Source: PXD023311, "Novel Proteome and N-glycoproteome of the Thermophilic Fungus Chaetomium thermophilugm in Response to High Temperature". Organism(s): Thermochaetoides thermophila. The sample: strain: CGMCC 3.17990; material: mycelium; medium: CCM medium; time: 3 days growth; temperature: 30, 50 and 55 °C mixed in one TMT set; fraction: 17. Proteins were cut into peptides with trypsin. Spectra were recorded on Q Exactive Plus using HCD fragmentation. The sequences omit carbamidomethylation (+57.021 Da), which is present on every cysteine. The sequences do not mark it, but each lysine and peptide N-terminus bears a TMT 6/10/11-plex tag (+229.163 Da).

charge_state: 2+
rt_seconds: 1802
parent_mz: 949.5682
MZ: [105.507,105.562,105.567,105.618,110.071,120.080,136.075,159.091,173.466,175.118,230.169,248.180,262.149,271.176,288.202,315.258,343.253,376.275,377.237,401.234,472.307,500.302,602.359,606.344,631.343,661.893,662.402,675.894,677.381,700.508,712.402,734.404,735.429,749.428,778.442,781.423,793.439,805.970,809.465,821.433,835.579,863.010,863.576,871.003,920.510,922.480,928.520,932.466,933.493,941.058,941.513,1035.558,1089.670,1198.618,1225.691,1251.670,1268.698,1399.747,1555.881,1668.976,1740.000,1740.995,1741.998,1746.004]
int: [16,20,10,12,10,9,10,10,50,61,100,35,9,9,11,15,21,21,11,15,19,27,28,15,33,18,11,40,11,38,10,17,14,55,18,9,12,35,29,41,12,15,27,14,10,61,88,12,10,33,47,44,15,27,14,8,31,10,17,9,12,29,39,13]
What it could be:
- IKYPENFFILR: fair, 65%
- LKYPENFFLLR: speculative, 35%
Peak assignments (first sequence): 230.169 = tag ion, 175.118 = y1, 749.428 = b8^2, 1035.558 = y8, 675.894 = b7^2, 700.508 = b2, 805.970 = b9^2, 941.058 = p-NH3^2, 809.465 = y6, 602.359 = b6^2, 1198.618 = y9, 863.576 = b3, 343.253 = b1, 778.442 = y10^2, 1555.881 = y10, 315.258 = a1, 1089.670 = b5, 835.579 = a3, 288.202 = y2, 136.075 = imm Y, 271.176 = y2-NH3, 120.080 = imm F